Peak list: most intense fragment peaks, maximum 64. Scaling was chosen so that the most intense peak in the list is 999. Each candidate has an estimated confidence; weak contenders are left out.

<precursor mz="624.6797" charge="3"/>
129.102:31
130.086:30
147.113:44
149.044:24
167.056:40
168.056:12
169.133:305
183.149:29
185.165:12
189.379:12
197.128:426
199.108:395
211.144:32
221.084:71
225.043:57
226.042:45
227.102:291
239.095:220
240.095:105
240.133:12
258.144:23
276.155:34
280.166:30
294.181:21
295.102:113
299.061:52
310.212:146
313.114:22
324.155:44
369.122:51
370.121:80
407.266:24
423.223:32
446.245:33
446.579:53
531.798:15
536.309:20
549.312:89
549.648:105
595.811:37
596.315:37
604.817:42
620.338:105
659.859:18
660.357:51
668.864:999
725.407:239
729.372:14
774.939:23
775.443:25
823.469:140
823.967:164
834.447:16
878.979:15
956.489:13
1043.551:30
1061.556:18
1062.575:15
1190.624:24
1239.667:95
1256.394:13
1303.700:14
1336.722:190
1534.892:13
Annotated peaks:
147.113	y1+
276.155	y2+
729.372	y6+
1043.551	y9+
1239.667	y11+
620.338	y11++
1336.722	y12+
668.864	y12++
725.407	y13++
774.939	y14++
823.469	y15++
549.312	y15+++
227.102	b2+
324.155	b3+
423.223	b4+
536.309	b5+
129.102	y1-H2O+
130.086	y1-NH3+
258.144	y2-H2O+
659.859	y12-H2O++
660.357	y12-NH3++
878.979	y16-H2O++
199.108	a2+
169.133	PV-CO internal
183.149	LP-CO internal
197.128	PV internal
211.144	LP internal
294.181	PPV internal
310.212	PVL internal
407.266	PVLP internal
549.648	y15+++ isotope
775.443	y14++ isotope
823.967	y15++ isotope
Leading candidate: PEPVLPPVSARPEQVEK (99%)
Modified residues: none | Elemental formula: C84H138N22O26 | Theoretical neutral mass: 1871.0153 Da | Precursor error: +1.1 ppm | Cleavages seen: 9 of 16 | Precursor neutral mass: 1871.017 Da | Peptide ends: one end was not made by the enzyme | Stretches of unproven order: P1-E2, P7-V8, S9-R11, P12-V15

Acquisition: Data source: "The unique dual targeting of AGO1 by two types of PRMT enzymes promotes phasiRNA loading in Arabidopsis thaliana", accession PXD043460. The sample analysed here came from Arabidopsis thaliana. Experimental condition: extract: in-gel trypsin digest. The protease here was trypsin. Tandem mass spectra were obtained on Q Exactive.